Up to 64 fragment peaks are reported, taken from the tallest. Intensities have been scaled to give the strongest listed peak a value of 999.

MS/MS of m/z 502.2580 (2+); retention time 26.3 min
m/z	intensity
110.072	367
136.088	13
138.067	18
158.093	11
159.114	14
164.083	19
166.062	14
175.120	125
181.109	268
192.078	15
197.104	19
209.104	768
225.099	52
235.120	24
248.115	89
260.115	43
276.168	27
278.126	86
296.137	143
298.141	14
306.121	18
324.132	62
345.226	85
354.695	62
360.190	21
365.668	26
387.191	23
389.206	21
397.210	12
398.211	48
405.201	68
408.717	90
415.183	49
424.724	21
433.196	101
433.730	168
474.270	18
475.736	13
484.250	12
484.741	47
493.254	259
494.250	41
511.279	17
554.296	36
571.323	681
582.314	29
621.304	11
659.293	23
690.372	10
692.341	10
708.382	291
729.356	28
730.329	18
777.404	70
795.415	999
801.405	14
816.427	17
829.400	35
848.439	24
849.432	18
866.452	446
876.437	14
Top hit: HASHPEAVR
Match confidence: 99%
Theoretical neutral mass: 1002.4995 Da; Intensity explained: 89%; Cleavages seen: 8 of 8; From protein: 4-deoxy-L-threo-5-hexosulose-uronate ketol-isomerase (kduI, Q2K139); Taxon: Rhizobium etli; Precursor neutral mass: 1002.501 Da; Order taken from the database: none
Ion assignments: imm(H) at 110.072, y1-NH3 at 158.093, y1 at 175.120, a2 at 181.109, internal-SH-CO at 197.104, b2 at 209.104, internal-SH at 225.099, internal-HP at 235.120, b3-H2O at 278.126, b3 at 296.137, internal-PEA at 298.141, y3 at 345.226, y6++ at 354.695, b7++ at 365.668, y7-H2O++ at 389.206, internal-PEAV at 397.210, y7++ at 398.211, a4 at 405.201, b4-H2O at 415.183, y8-H2O++ at 424.724, b4 at 433.196, y8++ at 433.730, y4 at 474.270, prec-H2O++ at 493.254, y5-NH3 at 554.296, y5 at 571.323, b6 at 659.293, y6-H2O at 690.372, y6 at 708.382, b7 at 730.329, y7-H2O at 777.404, y7 at 795.415, a8 at 801.405, b8 at 829.400, y8-H2O at 848.439, y8-NH3 at 849.432, y8 at 866.452

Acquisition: The analysed material came from Rhizobium etli CFN 42. Sample details: strain: CFN42; material: free-living cells; setting: free-living culture; time: 6 h growth; medium: minimal medium with ammonium chloride and succinate. Digestion was done with trypsin. The instrument in this experiment was LTQ; ions were fragmented by HCD.